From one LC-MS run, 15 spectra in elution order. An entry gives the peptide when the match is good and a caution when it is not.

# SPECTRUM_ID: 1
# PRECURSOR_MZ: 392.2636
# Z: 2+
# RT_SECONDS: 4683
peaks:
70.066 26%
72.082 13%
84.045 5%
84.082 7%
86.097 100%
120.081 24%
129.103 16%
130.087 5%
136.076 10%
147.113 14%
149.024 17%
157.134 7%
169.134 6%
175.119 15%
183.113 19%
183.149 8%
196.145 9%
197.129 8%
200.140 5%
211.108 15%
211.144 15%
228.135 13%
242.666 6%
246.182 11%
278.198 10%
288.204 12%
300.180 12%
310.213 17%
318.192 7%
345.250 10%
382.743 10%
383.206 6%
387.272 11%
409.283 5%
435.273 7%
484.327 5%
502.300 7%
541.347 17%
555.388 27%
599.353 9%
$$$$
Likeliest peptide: no confident match

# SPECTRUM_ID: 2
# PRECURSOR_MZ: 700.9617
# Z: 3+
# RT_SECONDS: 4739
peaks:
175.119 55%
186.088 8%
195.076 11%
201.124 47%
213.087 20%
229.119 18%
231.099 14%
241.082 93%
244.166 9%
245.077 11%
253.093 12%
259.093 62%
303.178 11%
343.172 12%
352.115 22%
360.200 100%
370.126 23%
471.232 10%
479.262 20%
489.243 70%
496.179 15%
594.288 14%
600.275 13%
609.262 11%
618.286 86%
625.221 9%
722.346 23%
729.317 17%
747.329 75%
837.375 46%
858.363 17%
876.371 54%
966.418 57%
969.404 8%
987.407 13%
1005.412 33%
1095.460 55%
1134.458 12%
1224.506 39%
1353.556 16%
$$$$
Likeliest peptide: no peptide assigned

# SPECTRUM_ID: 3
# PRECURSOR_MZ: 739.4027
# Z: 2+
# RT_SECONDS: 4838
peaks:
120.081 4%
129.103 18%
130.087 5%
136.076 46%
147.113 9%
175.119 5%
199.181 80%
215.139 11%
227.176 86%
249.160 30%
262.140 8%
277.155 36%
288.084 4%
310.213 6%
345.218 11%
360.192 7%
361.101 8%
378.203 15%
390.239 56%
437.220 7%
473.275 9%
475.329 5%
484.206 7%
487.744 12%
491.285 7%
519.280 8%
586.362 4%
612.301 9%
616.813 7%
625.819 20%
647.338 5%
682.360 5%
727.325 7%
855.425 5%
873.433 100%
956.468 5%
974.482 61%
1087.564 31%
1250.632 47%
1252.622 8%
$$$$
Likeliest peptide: unknown

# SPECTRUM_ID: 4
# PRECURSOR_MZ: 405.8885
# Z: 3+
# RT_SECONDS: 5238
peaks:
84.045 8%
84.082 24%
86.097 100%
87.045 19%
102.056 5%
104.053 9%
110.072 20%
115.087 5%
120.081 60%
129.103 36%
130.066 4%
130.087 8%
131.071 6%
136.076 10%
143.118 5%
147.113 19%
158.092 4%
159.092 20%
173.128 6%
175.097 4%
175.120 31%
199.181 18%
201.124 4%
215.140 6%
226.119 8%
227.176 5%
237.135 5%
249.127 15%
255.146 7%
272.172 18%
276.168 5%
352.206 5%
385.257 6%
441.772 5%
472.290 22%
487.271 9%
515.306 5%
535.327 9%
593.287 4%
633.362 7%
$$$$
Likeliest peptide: KWLSSDNIPR, probability 85%; alternatively something else, probability 15%
PTMs: none
Molecular formula: C54H86N16O16
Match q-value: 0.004
What each peak is: 175.120 (y1); 272.172 (y2); 385.257 (y3); 158.092 (b2²⁺); 255.146 (y2-NH3); 84.082 (imm. K-NH3); 86.097 (imm. L/I); 159.092 (imm. W)

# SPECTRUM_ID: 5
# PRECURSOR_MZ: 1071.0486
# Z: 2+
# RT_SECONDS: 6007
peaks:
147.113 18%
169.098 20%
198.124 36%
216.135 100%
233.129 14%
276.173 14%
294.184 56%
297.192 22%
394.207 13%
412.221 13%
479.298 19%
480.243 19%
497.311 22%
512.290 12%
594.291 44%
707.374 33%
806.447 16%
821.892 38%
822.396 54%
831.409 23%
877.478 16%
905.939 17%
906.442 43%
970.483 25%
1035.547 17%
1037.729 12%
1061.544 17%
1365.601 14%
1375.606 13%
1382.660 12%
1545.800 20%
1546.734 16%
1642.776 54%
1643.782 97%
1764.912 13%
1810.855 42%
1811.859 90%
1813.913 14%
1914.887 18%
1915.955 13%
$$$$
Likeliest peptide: no confident match

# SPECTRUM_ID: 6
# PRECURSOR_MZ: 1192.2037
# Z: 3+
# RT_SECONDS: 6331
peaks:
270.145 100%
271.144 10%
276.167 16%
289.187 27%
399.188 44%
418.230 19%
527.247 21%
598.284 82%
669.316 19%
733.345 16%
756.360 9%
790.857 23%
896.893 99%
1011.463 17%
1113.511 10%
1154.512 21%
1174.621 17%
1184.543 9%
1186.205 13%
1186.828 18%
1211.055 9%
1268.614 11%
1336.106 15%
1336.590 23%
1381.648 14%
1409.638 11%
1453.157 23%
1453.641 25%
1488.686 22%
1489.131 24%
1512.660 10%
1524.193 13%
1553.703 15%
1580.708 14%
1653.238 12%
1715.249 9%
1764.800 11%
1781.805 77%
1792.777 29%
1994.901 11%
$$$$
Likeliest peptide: no confident match

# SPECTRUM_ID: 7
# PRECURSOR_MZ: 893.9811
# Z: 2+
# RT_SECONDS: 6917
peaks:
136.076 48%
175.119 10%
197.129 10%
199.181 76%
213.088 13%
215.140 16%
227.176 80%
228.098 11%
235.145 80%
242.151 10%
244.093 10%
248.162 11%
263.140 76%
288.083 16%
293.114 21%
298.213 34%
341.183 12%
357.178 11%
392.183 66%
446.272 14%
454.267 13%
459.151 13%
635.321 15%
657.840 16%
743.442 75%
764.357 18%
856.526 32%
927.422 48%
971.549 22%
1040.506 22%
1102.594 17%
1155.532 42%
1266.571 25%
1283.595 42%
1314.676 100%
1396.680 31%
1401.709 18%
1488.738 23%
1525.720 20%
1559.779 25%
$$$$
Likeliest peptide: unassigned

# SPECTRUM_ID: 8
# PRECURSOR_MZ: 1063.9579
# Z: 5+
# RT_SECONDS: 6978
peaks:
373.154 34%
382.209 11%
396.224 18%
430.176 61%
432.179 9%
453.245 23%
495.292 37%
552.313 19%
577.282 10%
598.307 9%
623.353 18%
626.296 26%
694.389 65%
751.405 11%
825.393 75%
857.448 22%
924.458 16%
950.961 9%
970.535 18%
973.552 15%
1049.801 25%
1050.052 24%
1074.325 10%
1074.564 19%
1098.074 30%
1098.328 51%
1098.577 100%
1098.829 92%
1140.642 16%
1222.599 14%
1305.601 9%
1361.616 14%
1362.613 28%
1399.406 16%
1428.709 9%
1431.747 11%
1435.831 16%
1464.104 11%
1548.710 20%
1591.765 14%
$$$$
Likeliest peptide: unassigned

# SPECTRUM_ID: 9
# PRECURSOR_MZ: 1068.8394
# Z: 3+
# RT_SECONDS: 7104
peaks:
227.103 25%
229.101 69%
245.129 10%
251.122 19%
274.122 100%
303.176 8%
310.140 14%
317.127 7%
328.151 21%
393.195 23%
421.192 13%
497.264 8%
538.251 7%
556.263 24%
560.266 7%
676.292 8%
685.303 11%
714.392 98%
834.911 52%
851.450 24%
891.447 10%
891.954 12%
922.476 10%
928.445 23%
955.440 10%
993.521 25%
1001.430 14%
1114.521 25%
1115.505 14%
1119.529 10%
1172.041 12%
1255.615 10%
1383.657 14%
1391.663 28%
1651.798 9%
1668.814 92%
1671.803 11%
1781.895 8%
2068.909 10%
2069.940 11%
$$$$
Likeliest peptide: unknown

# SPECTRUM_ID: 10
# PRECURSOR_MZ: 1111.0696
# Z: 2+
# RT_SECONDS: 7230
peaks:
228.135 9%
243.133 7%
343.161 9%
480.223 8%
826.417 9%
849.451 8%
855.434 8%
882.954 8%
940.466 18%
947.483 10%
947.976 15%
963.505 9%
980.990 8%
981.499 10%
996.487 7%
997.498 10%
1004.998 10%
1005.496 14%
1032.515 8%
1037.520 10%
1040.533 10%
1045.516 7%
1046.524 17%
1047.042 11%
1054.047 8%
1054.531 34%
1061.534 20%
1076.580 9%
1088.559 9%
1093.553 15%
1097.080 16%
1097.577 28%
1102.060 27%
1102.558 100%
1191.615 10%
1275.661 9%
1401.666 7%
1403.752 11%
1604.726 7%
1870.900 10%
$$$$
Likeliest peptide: unidentified

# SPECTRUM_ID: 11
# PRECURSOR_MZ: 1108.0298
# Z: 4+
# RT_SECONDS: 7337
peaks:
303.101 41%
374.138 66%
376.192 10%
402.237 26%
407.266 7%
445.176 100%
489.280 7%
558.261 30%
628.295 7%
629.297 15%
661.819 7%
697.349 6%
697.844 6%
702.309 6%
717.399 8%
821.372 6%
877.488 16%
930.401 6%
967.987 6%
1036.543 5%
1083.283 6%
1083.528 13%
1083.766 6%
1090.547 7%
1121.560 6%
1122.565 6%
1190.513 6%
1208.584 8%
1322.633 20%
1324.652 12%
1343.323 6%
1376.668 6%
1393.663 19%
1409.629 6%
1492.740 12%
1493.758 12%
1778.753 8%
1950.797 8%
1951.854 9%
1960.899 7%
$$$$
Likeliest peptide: unidentified

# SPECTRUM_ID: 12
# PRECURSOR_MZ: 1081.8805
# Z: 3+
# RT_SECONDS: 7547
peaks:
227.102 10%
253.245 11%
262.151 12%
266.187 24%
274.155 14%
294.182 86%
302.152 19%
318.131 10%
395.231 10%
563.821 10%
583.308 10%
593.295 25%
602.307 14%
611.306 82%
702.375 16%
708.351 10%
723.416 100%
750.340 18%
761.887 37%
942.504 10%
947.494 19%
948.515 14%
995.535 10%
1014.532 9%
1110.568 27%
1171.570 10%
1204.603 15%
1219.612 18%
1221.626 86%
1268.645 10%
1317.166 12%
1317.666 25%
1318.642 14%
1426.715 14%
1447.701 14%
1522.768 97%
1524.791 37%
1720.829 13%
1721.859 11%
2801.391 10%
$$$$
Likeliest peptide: none found

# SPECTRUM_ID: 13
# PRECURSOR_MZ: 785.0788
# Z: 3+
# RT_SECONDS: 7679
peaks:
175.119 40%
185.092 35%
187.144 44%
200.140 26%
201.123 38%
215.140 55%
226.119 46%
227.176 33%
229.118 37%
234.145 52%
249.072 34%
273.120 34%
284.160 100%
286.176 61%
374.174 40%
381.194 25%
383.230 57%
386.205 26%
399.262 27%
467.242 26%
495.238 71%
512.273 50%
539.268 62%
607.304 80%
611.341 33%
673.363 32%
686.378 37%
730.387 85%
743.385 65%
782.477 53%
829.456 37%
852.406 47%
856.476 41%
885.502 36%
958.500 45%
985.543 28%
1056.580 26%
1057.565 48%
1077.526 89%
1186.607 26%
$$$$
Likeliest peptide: AVSGQLLLPPWNPQSSAPFESK, probability 60%; alternatively something else, probability 40%
What each peak is: 234.145 (y2); 607.304 (y5); 852.406 (y8); 1077.526 (y10); 539.268 (y10²⁺); 782.477 (b8); 273.120 (internal SGQ); 374.174 (internal PFE); 381.194 (internal PPW); 386.205 (internal SGQL); 495.238 (internal PPWN)

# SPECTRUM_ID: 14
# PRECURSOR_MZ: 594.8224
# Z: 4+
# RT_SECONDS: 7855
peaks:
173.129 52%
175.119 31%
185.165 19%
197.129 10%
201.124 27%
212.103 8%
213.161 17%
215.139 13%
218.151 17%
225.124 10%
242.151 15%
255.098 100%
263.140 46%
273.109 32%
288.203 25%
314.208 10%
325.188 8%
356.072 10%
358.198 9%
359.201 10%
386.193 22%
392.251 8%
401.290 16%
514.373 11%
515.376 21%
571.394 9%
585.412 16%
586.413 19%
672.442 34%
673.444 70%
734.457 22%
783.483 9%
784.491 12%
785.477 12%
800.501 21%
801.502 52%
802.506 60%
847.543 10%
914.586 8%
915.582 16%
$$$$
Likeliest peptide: none found

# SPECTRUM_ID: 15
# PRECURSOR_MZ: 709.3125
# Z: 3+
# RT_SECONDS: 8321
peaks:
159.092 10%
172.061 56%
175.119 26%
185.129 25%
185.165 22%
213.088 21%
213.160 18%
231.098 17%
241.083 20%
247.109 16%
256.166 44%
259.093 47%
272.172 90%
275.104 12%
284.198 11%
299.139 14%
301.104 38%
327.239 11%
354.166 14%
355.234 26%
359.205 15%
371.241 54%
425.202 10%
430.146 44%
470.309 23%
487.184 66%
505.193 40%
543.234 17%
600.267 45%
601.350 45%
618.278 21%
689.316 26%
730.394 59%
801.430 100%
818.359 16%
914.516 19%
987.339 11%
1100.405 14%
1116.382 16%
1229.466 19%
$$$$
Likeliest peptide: no reliable match

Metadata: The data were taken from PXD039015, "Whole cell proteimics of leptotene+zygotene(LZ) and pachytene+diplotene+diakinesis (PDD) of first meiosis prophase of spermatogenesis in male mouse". Material from Mus musculus was analysed. Proteins were cut into peptides with trypsin. Instrument: Q Exactive Plus; fragmentation: HCD.